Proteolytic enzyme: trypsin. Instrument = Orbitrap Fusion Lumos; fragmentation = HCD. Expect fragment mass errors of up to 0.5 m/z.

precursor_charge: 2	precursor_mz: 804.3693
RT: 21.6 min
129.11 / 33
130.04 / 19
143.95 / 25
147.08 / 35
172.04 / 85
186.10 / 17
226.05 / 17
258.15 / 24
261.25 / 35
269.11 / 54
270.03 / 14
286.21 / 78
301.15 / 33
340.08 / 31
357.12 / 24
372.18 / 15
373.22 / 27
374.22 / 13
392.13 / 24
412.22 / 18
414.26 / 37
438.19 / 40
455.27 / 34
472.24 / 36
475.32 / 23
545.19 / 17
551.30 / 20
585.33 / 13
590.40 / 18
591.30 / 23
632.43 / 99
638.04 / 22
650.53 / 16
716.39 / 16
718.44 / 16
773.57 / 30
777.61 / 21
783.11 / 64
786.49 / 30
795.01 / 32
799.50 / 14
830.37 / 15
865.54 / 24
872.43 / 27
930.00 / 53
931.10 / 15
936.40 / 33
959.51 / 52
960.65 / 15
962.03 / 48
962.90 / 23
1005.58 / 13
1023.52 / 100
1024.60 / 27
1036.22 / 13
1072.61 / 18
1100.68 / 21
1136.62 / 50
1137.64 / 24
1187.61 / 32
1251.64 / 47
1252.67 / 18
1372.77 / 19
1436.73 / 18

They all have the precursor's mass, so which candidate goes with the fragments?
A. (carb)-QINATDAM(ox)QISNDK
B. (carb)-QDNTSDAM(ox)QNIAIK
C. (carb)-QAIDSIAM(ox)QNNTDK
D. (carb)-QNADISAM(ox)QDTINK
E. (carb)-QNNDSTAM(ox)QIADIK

D
b and y ions matched: 4 for A, 4 for B, 7 for C, 17 for D and 5 for E.

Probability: 0.90
Ions assigned:
- y1, 147.08
- y2, 261.25
- y4, 475.32
- y5, 590.40
- y6, 718.44
- y7, 865.54
- y8, 936.40
- y9, 1023.52
- y10, 1136.62
- y11, 1251.64
- y13, 1436.73
- b1, 172.04
- b2, 286.21
- b3, 357.12
- b4, 472.24
- b5, 585.33
- y1-H2O, 129.11
- y9-H2O, 1005.58
- b2-NH3, 269.11
- b3-NH3, 340.08
- b4-NH3, 455.27
- b8-H2O, 872.43
- a2, 258.15
- y9 M+1, 1024.60
- y10 M+1, 1137.64
- y11 M+1, 1252.67